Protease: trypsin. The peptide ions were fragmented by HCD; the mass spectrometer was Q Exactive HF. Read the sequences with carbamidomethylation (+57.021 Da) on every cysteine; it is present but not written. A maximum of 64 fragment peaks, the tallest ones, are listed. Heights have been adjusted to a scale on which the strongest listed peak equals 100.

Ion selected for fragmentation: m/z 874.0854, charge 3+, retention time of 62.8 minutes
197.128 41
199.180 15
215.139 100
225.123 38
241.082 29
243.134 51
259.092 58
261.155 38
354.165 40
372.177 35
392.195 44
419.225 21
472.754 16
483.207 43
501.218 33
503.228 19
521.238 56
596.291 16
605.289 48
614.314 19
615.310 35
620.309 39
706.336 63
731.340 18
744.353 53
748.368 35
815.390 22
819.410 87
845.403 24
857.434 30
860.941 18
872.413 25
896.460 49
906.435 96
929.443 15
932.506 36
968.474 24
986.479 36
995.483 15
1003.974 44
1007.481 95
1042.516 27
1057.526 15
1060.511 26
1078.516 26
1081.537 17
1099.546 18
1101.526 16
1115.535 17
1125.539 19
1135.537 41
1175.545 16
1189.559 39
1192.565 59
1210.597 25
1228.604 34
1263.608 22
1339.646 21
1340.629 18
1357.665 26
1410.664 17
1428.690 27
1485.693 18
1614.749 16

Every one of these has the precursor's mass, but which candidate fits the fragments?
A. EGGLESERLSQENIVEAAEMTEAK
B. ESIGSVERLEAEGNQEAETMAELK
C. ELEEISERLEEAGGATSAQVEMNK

C, sequence ELEEISERLEEAGGATSAQVEMNK. The b and y ion matches total 2 for A, 2 for B and 24 for C.

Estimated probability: 0.99
Assignments: 215.14 a2; 225.12 b2-H2O; 241.08 internal EE-H2O; 243.13 b2; 259.09 internal EE; 261.16 y2; 354.17 b3-H2O; 372.18 b3; 392.20 y3; 483.21 b4-H2O; 501.22 b4; 503.23 y4-H2O; 521.24 y4; 596.29 b5-H2O; 620.31 y5; 706.34 b12-NH3²⁺; 731.34 y6-NH3; 748.37 y6; 819.41 y7; 906.44 y8; 968.47 b8-H2O; 986.48 b8; 1003.97 y19²⁺; 1007.48 y9; 1060.51 y20²⁺; 1078.52 y10; 1081.54 b9-H2O; 1099.55 b9; 1135.54 y11; 1175.55 y12-NH3; 1189.56 y22²⁺; 1192.57 y12; 1210.60 b10-H2O; 1228.60 b10; 1263.61 y13; 1339.65 b11-H2O; 1340.63 b11-NH3; 1357.67 b11; 1410.66 b12-H2O; 1428.69 b12; 1485.69 b13